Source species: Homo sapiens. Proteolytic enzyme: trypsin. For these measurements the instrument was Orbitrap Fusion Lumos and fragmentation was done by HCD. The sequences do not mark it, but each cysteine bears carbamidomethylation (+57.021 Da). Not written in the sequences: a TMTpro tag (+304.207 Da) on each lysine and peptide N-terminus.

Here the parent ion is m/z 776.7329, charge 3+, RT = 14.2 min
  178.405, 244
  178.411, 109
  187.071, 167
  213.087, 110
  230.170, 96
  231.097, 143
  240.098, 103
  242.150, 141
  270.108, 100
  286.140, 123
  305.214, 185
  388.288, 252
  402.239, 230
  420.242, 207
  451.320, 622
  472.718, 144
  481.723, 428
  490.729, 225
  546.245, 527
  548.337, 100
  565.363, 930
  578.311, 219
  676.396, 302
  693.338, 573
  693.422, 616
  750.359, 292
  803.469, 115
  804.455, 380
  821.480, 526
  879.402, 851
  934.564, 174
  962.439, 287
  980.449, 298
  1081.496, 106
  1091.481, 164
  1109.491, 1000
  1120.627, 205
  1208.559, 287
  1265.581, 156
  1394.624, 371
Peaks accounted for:
451.320,y1 +K
565.363,y2 +N
693.422,y3 +Q
821.480,y4 +Q
934.564,y5 +I
1120.627,y7 +GE
420.242,b1 +D
578.311,b3 +GT
693.338,b4 +D
750.359,b5 +G
879.402,b6 +E
980.449,b7 +T
1109.491,b8 +E
1208.559,b9 +V
1265.581,b10 +G
1394.624,b11 +E
548.337,y2-NH3
676.396,y3-NH3
803.469,y4-H2O
804.455,y4-NH3
962.439,b7-H2O
1091.481,b8-H2O
1081.496,a8
187.071,int(GE)
213.087,int(ET-H2O)
231.097,int(ET)
242.150,int(IQ)
286.140,int(EVG)
305.214,whole tag
Leading candidate: DGTDGETEVGEIQQNK (very strong)
Mass error: +1.3 ppm | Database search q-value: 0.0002 | Source protein: Zinc finger CCHC domain-containing protein 8 (ZCCHC8, Q6NZY4) | Observed mass: 2327.177 Da